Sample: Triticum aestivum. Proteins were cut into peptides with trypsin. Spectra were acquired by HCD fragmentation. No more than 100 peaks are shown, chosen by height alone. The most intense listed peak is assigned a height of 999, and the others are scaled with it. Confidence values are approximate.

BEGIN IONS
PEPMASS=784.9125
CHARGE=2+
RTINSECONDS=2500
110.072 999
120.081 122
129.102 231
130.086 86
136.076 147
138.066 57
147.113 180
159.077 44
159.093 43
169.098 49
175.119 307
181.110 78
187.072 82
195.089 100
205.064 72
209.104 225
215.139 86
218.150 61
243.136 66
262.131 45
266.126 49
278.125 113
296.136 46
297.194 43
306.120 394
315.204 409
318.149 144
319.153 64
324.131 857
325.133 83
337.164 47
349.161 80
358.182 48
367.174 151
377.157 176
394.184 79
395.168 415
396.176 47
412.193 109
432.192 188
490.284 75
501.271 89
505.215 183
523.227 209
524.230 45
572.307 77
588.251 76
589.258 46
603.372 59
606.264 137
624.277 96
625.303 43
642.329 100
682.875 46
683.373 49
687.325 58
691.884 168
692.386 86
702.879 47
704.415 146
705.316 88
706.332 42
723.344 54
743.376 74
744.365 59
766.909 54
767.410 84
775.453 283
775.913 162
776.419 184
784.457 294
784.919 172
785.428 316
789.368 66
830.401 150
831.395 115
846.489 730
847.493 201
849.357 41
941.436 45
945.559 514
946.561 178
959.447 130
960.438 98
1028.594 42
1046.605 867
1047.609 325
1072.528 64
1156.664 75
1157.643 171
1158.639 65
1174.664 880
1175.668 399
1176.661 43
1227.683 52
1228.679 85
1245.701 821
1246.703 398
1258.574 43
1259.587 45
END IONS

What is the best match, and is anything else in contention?
EGHAQTVAATLAMLR 99%

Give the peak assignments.
- y1, 175.119
- y4, 490.284
- y5, 603.372
- y6, 704.415
- y7, 775.453
- y8, 846.489
- y9, 945.559
- y10, 1046.605
- y11, 1174.664
- y12, 1245.701
- y13^2, 691.884
- b2, 187.072
- b3, 324.131
- b4, 395.168
- b5, 523.227
- b6, 624.277
- b7, 723.344
- y10-H2O, 1028.594
- y11-H2O, 1156.664
- y11-NH3, 1157.643
- y12-H2O, 1227.683
- y12-NH3, 1228.679
- y13-H2O^2, 682.875
- y13-NH3^2, 683.373
- b3-H2O, 306.120
- b4-H2O, 377.157
- b5-H2O, 505.215
- b6-H2O, 606.264
- a2, 159.077
- a3, 296.136
- a4, 367.174
- precursor-H2O^2, 775.913
- precursor^2, 784.919
- int. HA-CO, 181.110
- int. GH, 195.089
- int. HA, 209.104
- int. TL, 215.139
- int. GHA, 266.126
- int. HAQ, 337.164
- int. GHAQ, 394.184
- imm H, 110.072
- b3 M+1, 325.133
- b4 M+1, 396.176
- b5 M+1, 524.230
- y13^2 M+1, 692.386
- precursor-H2O^2 M+1, 776.419
- y8 M+1, 847.493
- y9 M+1, 946.561
- y10 M+1, 1047.609
- y11-NH3 M+1, 1158.639
- y11 M+1, 1175.668
- y11 M+2, 1176.661
- y12 M+1, 1246.703